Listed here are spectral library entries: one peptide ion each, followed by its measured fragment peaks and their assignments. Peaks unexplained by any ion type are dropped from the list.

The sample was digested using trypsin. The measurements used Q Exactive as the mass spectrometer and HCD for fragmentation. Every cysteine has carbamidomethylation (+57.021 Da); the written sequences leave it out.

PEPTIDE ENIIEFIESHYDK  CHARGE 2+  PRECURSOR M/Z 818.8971
120.081 11 imm F
129.102 30 y1-H2O
130.086 7 y1-NH3
136.076 8 imm Y
147.113 13 y1
199.180 8 int II-CO
215.139 5 int IE-CO
216.098 5 a2
225.098 5 int SH
226.082 36 b2-H2O
227.066 6 b2-NH3
227.175 6 int II
243.134 13 int IE
244.093 100 b2
262.140 6 y2
329.182 5 a3
339.166 24 b3-H2O
357.176 45 b3
390.202 6 int IEF
425.203 11 y3
452.249 7 b4-H2O
562.261 14 y4
649.293 18 y5
760.325 5 y6-H2O
778.335 16 y6
891.419 17 y7
1038.489 29 y8
1149.522 11 y9-H2O
1167.531 45 y9
1280.615 28 y10
1393.699 5 y11
Probability correct: 0.99

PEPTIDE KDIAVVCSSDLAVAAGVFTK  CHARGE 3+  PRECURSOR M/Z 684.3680
143.118 15 int AV-CO
147.113 14 y1
157.133 8 int IA-CO
171.113 16 int AV
185.129 9 int IA
201.123 9 int DI-CO
228.134 7 int AGV
229.118 6 int DI
230.150 7 y2-H2O
244.129 12 b2
248.070 6 int CS
248.160 25 y2
260.107 12 int VC
299.171 12 int VAAG
300.155 14 int DIA
340.187 6 b3-NH3
357.214 10 b3
395.229 46 y3
399.223 6 int DIAV
428.251 12 b4
450.129 17 int CSSD
494.297 7 y4
499.324 7 a5
527.319 55 b5
538.257 7 b10²⁺
551.319 46 y5
594.801 7 b11²⁺
622.357 62 y6
626.388 40 b6
630.319 6 b12²⁺
693.393 100 y7
786.418 8 b7
792.462 61 y8
863.498 38 y9
873.453 6 b8
976.584 6 y10
1075.510 72 b10
1188.594 12 b11
1259.631 28 b12
Probability correct: 0.99

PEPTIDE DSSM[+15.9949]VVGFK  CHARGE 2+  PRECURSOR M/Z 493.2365
72.081 100 imm V
84.081 50 imm K-NH3
88.040 34 a1
120.081 56 imm F
129.102 85 y1-H2O
130.086 28 y1-NH3
147.113 55 y1
175.071 63 a2
185.055 9 b2-H2O
203.066 20 b2
272.087 13 b3-H2O
294.180 12 y2
334.142 7 int SM[+15.9949]V
351.202 49 y3
419.123 8 b4-H2O
450.270 29 y4
549.339 20 y5
632.376 8 y6-CH4SO
696.375 7 y6
719.409 13 y7-CH4SO
783.406 10 y7
Probability correct: 0.99

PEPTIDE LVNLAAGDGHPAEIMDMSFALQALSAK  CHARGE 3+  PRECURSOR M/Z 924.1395
200.139 31 y2-H2O
213.159 48 b2
214.118 14 int VN
218.150 11 y2
228.134 29 int NL
242.149 7 int LQ
298.139 10 int PAE
299.171 25 int NLA
305.181 40 y3
313.186 13 int ALQ
327.202 100 b3
367.135 10 int GDGH
370.208 9 int NLAA
384.223 6 int ALQA
398.239 9 int VNLA
411.223 6 int PAEI
412.291 12 a4
418.265 20 y4
440.286 13 b4
489.303 27 y5
494.297 6 b5-NH3
511.324 9 b5
600.337 8 y6-NH3
617.361 21 y6
657.292 9 int PAEIMD
730.445 26 y7
801.482 27 y8
948.559 19 y9
1035.581 25 y10
1095.021 8 y21²⁺
1130.538 13 y22²⁺
1166.058 14 y23²⁺
1245.621 7 b13
1279.623 10 y25²⁺
1281.650 16 y12
1412.690 14 y13
1525.780 7 y14
1822.907 30 y17
Probability correct: 0.99

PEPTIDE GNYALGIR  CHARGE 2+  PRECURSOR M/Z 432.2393
86.097 27 imm L/I
87.056 2 imm N
112.087 2 imm R-NH3
136.076 100 imm Y
143.118 7 int LG-CO
144.077 6 a2
155.045 29 b2-NH3
157.108 1 y1-H2O
157.133 3 int AL-CO
158.092 7 y1-NH3
171.113 5 int LG
172.072 61 b2
175.119 30 y1
185.128 1 int AL
207.113 13 int YA-CO
229.658 1 y4²⁺
235.108 8 int YA
242.150 2 int ALG
250.118 4 int NY-CO
271.176 5 y2-NH3
278.113 3 int NY
288.203 3 y2
307.140 4 a3
318.108 13 b3-NH3
328.198 7 y3-NH3
335.135 17 b3
345.224 52 y3
389.145 8 b4-NH3
405.214 1 int YALG
441.282 5 y4-NH3
458.308 80 y4
529.346 60 y5
692.409 24 y6
Probability correct: 0.99

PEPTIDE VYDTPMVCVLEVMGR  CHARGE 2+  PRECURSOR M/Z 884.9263
136.076 45 imm Y
171.113 5 int TP-CO
175.119 10 y1
189.087 3 int DT-CO
199.108 3 int TP
201.106 13 int PM-CO
201.123 10 int EV-CO
217.082 21 int DT
229.101 20 int PM
229.118 9 int EV
232.140 9 y2
235.144 50 a2
260.106 5 int VC
263.139 24 b2
279.097 10 int YD
328.169 12 int PMV
362.134 4 int YDT-H2O
363.181 11 y3
378.165 23 b3
380.144 9 int YDT
462.249 13 y4
479.213 9 b4
488.199 4 int PMVC
587.268 4 int PMVCV
591.292 11 y5
645.821 13 y11²⁺
704.375 16 y6
803.444 14 y7
963.474 52 y8
1062.543 31 y9
1193.583 14 y10
1290.637 100 y11
1391.684 10 y12
1506.712 23 y13
Probability correct: 0.99